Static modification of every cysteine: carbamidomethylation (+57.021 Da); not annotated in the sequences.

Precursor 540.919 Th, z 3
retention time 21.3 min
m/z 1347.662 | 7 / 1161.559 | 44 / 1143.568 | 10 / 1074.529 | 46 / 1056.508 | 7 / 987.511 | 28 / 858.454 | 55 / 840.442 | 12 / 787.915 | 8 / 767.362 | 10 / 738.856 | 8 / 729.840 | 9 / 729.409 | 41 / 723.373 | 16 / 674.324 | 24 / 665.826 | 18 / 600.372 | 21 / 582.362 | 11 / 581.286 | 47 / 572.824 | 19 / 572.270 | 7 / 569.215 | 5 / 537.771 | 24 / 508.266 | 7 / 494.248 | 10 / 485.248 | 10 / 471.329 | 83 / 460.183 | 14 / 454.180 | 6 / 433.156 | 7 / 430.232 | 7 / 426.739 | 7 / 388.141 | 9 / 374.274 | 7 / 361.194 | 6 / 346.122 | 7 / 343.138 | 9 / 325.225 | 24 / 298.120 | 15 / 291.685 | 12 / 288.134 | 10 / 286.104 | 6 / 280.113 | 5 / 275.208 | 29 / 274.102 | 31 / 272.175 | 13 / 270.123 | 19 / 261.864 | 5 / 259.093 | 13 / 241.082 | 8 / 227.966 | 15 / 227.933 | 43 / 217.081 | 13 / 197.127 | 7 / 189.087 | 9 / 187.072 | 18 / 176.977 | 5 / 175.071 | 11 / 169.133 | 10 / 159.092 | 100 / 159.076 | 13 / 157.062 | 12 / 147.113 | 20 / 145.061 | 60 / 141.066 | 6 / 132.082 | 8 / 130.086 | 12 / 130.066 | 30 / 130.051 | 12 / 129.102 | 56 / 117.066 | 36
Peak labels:
y1 +K 147.11
y2 +K 275.21
y3 +V 374.27
y4 +P 471.33
y5 +E 600.37
y6 +E 729.41
y7 +E 858.45
y8 +E 987.51
y8^2 494.25
y9 +S 1074.53
y9^2 537.77
y10 +S 1161.56
y10^2 581.29
y11 +W 1347.66
y11^2 674.32
y12^2 +E 738.86
y13^2 +G 767.36
b2 +SG 145.06
b3 +E 274.10
b4 +W 460.18
y1-H2O 129.10
y1-NH3 130.09
y5-H2O 582.36
y5-H2O^2 291.69
y7-H2O 840.44
y8-H2O^2 485.25
y9-H2O 1056.51
y10-H2O 1143.57
y10-H2O^2 572.27
y12-H2O^2 729.84
a2 117.07
int(SS-H2O) 157.06
int(GE-CO) 159.08
int(PV-CO) 169.13
int(SS) 175.07
int(GE) 187.07
int(SE-CO) 189.09
int(PV) 197.13
int(SE) 217.08
int(EE-H2O) 241.08
int(EE) 259.09
int(PVK) 325.23
int(SEE) 346.12
int(SSEE) 433.16
immonium W 159.09
Assignment: SGEWSSEEEEPVKK (confidence 0.99)
PTMs: none
Chemical formula: C69H105N17O28
Bonds covered: 13 of 13
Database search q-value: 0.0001
Precursor neutral mass: 1619.735 Da
Residues the ladder does not order: none

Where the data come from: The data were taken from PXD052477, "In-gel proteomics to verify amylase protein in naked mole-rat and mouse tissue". Organisms in this study: Mus musculus and Heterocephalus glaber. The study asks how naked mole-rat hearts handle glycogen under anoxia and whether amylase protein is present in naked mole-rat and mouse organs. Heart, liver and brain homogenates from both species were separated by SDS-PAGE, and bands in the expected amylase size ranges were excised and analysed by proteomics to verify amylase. The sample: extract: in-gel tryptic digest. The digest was prepared with trypsin. Which instrument and fragmentation? Orbitrap Exploris 480 and HCD.